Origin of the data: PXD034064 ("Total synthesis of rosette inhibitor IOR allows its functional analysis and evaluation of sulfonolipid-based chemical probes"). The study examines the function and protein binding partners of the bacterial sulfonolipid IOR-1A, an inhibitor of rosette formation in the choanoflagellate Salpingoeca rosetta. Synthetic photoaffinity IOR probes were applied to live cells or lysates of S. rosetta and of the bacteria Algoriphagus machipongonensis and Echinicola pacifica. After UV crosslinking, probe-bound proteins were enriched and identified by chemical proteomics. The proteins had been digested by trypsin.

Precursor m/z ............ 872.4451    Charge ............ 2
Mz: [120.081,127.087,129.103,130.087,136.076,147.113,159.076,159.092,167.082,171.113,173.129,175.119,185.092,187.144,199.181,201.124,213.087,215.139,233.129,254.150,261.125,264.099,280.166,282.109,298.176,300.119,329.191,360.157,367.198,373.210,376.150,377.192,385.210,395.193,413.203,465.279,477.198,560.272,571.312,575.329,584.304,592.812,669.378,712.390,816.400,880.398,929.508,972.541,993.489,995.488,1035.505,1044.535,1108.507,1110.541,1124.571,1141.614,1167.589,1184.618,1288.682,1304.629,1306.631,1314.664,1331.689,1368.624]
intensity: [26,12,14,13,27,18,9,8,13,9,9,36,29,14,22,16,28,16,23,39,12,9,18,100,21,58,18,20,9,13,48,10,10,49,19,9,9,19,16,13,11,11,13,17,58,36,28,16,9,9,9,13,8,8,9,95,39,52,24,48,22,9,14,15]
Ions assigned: 282.109 (b3-H2O), 300.119 (b3), 1184.618 (y9), 395.193 (b4-H2O), 1167.589 (y9-NH3), 175.119 (y1), 185.092 (a2), 213.087 (b2), 120.081 (imm F), 298.176 (int. PSL), 360.157 (int. FPD), 560.272 (b5), 413.203 (b4), 280.166 (int. PSL-H2O), 329.191 (y2-NH3), 712.390 (y5), 972.541 (y7), 1331.689 (y10), 575.329 (y4), 592.812 (y9 2+), 584.304 (y9-NH3 2+), 385.210 (a4), 1314.664 (y10-NH3)
Peptide: DPSLFPDFIHTQK[Carbamyl]R
Match confidence: strong, 85%
Not ruled out: other [very weak, 15%]
PTMs: carbamylation on K13
Elemental formula: C79H118N22O23
Theoretical neutral mass: 1742.8740 Da
Share of listed intensity explained: 44%
Taxon: Salpingoeca rosetta
Observed mass: 1742.876 Da
Residues the ladder does not order: D1-P2, P6-D7, F8-I9, T11-K13